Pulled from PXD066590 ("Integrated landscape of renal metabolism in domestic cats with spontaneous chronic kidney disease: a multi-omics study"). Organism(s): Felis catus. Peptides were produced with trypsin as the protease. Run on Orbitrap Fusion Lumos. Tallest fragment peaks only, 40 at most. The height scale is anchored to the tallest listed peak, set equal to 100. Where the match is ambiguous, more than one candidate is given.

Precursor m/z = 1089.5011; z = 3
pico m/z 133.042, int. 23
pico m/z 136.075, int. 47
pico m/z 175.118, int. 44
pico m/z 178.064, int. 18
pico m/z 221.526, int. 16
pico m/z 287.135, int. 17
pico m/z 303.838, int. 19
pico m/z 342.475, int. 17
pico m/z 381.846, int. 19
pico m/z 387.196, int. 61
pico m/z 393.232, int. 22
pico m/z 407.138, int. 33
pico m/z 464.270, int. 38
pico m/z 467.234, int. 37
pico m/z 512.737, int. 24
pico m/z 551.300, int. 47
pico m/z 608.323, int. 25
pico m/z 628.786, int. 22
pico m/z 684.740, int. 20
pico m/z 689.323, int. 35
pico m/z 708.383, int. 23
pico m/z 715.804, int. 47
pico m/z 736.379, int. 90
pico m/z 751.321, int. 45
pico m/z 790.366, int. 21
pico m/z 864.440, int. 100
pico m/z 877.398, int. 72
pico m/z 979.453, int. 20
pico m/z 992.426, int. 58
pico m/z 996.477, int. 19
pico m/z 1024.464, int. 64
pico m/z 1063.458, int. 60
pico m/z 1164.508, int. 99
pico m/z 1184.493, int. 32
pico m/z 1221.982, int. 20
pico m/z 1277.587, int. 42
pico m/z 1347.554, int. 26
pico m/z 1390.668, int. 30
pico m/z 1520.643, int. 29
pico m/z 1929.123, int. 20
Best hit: [TMT6plex]-YASGQQC[Carbamidomethyl]C[Carbamidomethyl]YTAAGTQLLTADSTGGSTPDR
Estimated confidence: near certain
PTMs: a TMT 6/10/11-plex tag on the N-terminus, carbamidomethylation on C7 and carbamidomethylation on C8 | Molecular formula: C131[13C]4H213N38[15N]O51S2 | Share of listed intensity explained: 73% | Bond coverage: 19 of 28 | Source protein: Sushi domain containing 2 (SUSD2, A0ABI7ZJR8) | Protein positions: 361-389 | Species: Felis catus
Marked peaks:
pico m/z 133.042, int. 23 [imm C(cam)]
pico m/z 136.075, int. 47 [imm Y]
pico m/z 175.118, int. 44 [y1]
pico m/z 178.064, int. 18 [none]
pico m/z 221.526, int. 16 [none]
pico m/z 287.135, int. 17 [internal GTQ]
pico m/z 303.838, int. 19 [none]
pico m/z 342.475, int. 17 [none]
pico m/z 381.846, int. 19 [none]
pico m/z 387.196, int. 61 [y3]
pico m/z 393.232, int. 22 [b1]
pico m/z 407.138, int. 33 [none]
pico m/z 464.270, int. 38 [b2]
pico m/z 467.234, int. 37 [none]
pico m/z 512.737, int. 24 [none]
pico m/z 551.300, int. 47 [b3]
pico m/z 608.323, int. 25 [b4]
pico m/z 628.786, int. 22 [none]
pico m/z 684.740, int. 20 [none]
pico m/z 689.323, int. 35 [y7]
pico m/z 708.383, int. 23 [a5]
pico m/z 715.804, int. 47 [none]
pico m/z 736.379, int. 90 [b5]
pico m/z 751.321, int. 45 [none]
pico m/z 790.366, int. 21 [y8]
pico m/z 864.440, int. 100 [b6]
pico m/z 877.398, int. 72 [y9]
pico m/z 979.453, int. 20 [none]
pico m/z 992.426, int. 58 [y10]
pico m/z 996.477, int. 19 [a7]
pico m/z 1024.464, int. 64 [b7]
pico m/z 1063.458, int. 60 [y11]
pico m/z 1164.508, int. 99 [y12]
pico m/z 1184.493, int. 32 [b8]
pico m/z 1221.982, int. 20 [none]
pico m/z 1277.587, int. 42 [y13]
pico m/z 1347.554, int. 26 [b9]
pico m/z 1390.668, int. 30 [y14]
pico m/z 1520.643, int. 29 [none]
pico m/z 1929.123, int. 20 [none]